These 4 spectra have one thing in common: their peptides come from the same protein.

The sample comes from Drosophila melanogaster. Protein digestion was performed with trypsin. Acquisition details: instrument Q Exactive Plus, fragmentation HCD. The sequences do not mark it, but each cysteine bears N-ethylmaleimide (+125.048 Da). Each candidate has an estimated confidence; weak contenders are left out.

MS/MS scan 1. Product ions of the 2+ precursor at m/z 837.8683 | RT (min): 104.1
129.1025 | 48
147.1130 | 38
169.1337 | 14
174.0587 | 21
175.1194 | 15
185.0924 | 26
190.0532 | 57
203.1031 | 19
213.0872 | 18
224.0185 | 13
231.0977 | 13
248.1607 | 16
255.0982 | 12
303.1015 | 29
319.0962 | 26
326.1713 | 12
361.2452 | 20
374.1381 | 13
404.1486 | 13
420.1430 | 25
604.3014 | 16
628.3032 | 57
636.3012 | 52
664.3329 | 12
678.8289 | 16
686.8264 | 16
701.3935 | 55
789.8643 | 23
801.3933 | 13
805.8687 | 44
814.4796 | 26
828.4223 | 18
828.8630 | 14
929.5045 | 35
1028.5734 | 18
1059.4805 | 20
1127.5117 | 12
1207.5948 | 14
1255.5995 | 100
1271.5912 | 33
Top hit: [Acetyl]-M[Oxidation]ETPVEEHGMDLTK
Probability correct: 99%
Other candidates: none in contention
Annotated peaks: y1 = 147.1130; y2 = 248.1607; y3 = 361.2452; y6 = 664.3329; y7 = 801.3933; y9 = 1059.4805; y11 = 1255.5995; y11 2+ = 628.3032; y12 2+ = 678.8289; b1 = 190.0532; b2 = 319.0962; b3 = 420.1430; y1-H2O = 129.1025; b2-CH4SO = 255.0982; parent-CH4SO 2+ = 805.8687; parent-H2O 2+ = 828.8630; int. PVE = 326.1713

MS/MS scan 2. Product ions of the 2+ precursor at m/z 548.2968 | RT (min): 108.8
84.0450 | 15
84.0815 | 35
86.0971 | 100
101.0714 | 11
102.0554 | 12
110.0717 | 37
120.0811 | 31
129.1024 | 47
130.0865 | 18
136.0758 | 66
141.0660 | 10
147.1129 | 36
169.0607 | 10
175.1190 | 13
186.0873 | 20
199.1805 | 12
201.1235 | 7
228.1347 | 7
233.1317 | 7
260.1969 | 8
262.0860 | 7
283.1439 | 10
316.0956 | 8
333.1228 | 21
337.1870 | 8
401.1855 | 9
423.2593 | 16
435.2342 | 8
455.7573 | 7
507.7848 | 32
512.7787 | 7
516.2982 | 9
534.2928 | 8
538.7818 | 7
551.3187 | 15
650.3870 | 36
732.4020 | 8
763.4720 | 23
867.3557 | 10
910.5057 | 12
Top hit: ANM[Oxidation]IVQYLK
Probability correct: 99%
Other candidates: none in contention
Annotated peaks: y1 = 147.1129; y2 = 260.1969; y3 = 423.2593; y4 = 551.3187; y5 = 650.3870; y6 = 763.4720; y7 = 910.5057; y7 2+ = 455.7573; y8 2+ = 512.7787; b2 = 186.0873; b3 = 333.1228; y1-H2O = 129.1024; y1-NH3 = 130.0865; y4-NH3 = 534.2928; b2-NH3 = 169.0607; b3-NH3 = 316.0956; parent-CH4SO 2+ = 516.2982; int. VQ = 228.1347; int. NM[Oxidation] = 262.0860; Q-NH3 immonium = 84.0450; K-NH3 immonium = 84.0815; L/I immonium = 86.0971; Q immonium = 101.0714; Y immonium = 136.0758

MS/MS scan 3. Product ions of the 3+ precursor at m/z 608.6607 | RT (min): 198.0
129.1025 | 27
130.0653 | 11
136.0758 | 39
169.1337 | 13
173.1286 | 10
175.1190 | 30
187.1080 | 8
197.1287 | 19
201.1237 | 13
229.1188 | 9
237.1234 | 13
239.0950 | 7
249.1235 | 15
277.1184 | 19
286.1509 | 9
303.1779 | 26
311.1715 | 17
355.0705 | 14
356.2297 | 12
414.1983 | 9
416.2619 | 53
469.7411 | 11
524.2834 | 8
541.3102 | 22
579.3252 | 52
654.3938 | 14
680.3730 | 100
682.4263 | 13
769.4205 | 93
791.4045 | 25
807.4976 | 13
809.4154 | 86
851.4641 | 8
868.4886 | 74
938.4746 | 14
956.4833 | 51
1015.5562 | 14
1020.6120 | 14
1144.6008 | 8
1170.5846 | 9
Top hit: KVQNALDVFETYLQR
Probability correct: 99%
Other candidates: none in contention
Annotated peaks: y1 = 175.1190; y2 = 303.1779; y3 = 416.2619; y4 = 579.3252; y5 = 680.3730; y6 = 809.4154; y7 = 956.4833; y9 = 1170.5846; b3 = 356.2297; b5 = 541.3102; b6 = 654.3938; b7 = 769.4205; b8 = 868.4886; b9 = 1015.5562; b10 = 1144.6008; y2-NH3 = 286.1509; y6-H2O = 791.4045; y7-H2O = 938.4746; y7-H2O 2+ = 469.7411; b5-NH3 = 524.2834; b8-NH3 = 851.4641; int. LD-CO = 201.1237; int. LD = 229.1188; int. FE-CO = 249.1235; int. FE = 277.1184; int. NALD = 414.1983; Y immonium = 136.0758

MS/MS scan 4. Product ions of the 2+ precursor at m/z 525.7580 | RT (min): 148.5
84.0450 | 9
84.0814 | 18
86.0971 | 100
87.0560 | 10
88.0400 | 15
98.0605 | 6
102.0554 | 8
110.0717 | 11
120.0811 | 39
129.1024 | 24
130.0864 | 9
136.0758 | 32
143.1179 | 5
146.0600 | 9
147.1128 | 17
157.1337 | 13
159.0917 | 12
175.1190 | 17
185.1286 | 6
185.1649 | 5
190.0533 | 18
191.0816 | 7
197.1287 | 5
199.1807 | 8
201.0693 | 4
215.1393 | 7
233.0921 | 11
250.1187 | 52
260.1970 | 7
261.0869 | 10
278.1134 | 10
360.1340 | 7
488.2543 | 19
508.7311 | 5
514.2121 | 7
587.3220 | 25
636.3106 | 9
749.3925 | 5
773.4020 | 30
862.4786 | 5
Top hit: NYWVCIK
Probability correct: 99%
Other candidates: none in contention
Annotated peaks: y1 = 147.1128; y2 = 260.1970; y3 = 488.2543; y4 = 587.3220; y5 = 773.4020; b2 = 278.1134; y1-H2O = 129.1024; y1-NH3 = 130.0864; b2-NH3 = 261.0869; a1 = 87.0560; a2 = 250.1187; int. WVC = 514.2121; K-NH3 immonium = 84.0814; L/I immonium = 86.0971; Y immonium = 136.0758; W immonium = 159.0917

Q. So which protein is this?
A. GST-containing FLYWCH zinc-finger protein (gfzf, Q6NP69).

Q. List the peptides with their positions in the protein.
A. METPVEEHGMDLTK (1-14), ANMIVQYLK (520-528), NYWVCIK (624-630), KVQNALDVFETYLQR (940-954).

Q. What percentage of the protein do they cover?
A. 45 of 1045 residues covered (4%).